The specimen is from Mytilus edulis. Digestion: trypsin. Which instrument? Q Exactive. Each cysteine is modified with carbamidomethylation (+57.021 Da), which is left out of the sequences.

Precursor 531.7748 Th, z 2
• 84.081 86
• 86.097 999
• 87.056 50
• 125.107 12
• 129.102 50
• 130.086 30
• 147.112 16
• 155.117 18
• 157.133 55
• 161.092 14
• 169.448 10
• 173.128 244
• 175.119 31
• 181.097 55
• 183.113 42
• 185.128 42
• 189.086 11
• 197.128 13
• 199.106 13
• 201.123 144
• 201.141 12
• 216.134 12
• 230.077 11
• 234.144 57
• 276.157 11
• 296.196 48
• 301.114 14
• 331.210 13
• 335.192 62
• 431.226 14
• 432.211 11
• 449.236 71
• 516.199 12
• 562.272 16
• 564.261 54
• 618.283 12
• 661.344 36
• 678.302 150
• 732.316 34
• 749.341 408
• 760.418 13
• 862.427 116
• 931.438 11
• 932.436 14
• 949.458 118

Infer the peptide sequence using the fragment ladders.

For precursor m/z 531.7748 and charge 2+: neutral mass 1061.535 Da.

y fragments, read from the C-terminus, starting with one water and one proton (19.018):
y1 147.112: +128.094 = K
y2 234.144: +87.032 = S
y3 335.192: +101.048 = T
y4 449.236: +114.044 = N
y5 564.261: +115.025 = D
y6 678.302: +114.041 = N
y7 749.341: +71.039 = A
y8 862.427: +113.086 = L/I
y9 949.458: +87.031 = S
What remains between the final y ion and the whole peptide (MH+)? 113.08 = L/I

For the matched peptide, LSIANDNTSK, the calculated mass is 1061.535 Da. The steps do not tell L from I, so the letters chosen there are not shown by the ladders.

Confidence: 99%
Assignments: 84.081 = imm K-NH3, 86.097 = imm L/I, 87.056 = imm N, 129.102 = y1-H2O, 130.086 = y1-NH3, 147.112 = y1, 157.133 = int IA-CO, 161.092 = int TS-CO, 173.128 = a2, 183.113 = b2-H2O, 185.128 = int IA, 189.086 = int TS, 201.123 = b2, 216.134 = y2-H2O, 230.077 = int ND, 234.144 = y2, 296.196 = b3-H2O, 301.114 = int AND, 335.192 = y3, 431.226 = y4-H2O, 432.211 = y4-NH3, 449.236 = y4, 564.261 = y5, 678.302 = y6, 732.316 = y7-NH3, 749.341 = y7, 862.427 = y8, 931.438 = y9-H2O, 932.436 = y9-NH3, 949.458 = y9